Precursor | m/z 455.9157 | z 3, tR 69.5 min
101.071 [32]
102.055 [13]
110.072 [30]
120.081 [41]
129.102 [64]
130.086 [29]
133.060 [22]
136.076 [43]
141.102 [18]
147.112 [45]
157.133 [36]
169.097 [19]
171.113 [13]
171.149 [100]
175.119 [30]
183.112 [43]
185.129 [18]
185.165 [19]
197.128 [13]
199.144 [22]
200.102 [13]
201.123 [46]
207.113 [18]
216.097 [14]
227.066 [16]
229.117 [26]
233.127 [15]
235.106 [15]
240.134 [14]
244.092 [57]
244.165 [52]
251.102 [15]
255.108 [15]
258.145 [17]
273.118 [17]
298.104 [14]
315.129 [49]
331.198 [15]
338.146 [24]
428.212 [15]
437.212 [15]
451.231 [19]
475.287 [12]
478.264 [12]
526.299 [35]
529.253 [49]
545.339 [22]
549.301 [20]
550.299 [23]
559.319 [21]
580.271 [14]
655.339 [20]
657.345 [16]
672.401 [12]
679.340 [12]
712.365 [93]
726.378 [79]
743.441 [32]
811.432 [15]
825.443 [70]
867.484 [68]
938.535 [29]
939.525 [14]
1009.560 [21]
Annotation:
| m/z | ion |
|---|---|
| 101.071 | Imm-Q |
| 102.055 | Imm-E |
| 110.072 | Imm-H |
| 129.102 | y1-18 |
| 130.086 | y1-17 |
| 147.112 | y1 |
| 201.123 | a2 |
| 229.117 | b2 |
| 258.145 | y2-18 |
| 315.129 | DQA internal |
| 338.146 | AEH internal |
| 428.212 | b4 |
| 437.212 | VAEH internal |
| 451.231 | AEHI internal |
| 526.299 | y4 |
| 655.339 | y5 |
| 726.378 | y6 |
| 825.443 | y7 |
| 938.535 | y8 |
| 1009.560 | y9 |
Top hit: LDQALVAEHIEK, 0.99
Modifications: none
Elemental formula: C60H100N16O20
Bond coverage: 8 of 11

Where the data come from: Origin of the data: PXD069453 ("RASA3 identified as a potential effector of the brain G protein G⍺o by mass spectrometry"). The origin of the sample is Mus musculus. The peptides result from digestion with trypsin. The mass spectrometer used was Q Exactive Plus, with HCD as the fragmentation method.